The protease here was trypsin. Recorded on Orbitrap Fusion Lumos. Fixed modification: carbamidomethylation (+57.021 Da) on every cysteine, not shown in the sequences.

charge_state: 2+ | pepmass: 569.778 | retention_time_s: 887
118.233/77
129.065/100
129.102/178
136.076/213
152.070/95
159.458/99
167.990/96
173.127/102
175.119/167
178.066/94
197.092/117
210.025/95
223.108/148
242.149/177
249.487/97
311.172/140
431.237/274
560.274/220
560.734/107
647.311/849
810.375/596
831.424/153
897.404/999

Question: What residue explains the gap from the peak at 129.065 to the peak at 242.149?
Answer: The step is 113.084; leucine or isoleucine (L/I) has residue mass 113.084 and matches it.

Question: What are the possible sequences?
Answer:
  AGLSYSEAGQR, very high

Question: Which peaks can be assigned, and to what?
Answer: b2 (129.065) | Y immonium (136.076) | y1 (175.119) | b3 (242.149) | b4-H2O (311.172) | y4 (431.237) | y5 (560.274) | y6 (647.311) | y7 (810.375) | y8 (897.404)

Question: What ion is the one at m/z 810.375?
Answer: Peak m/z 810.375 -> y7: the last 7 residues (YSEAGQR), charge 1+.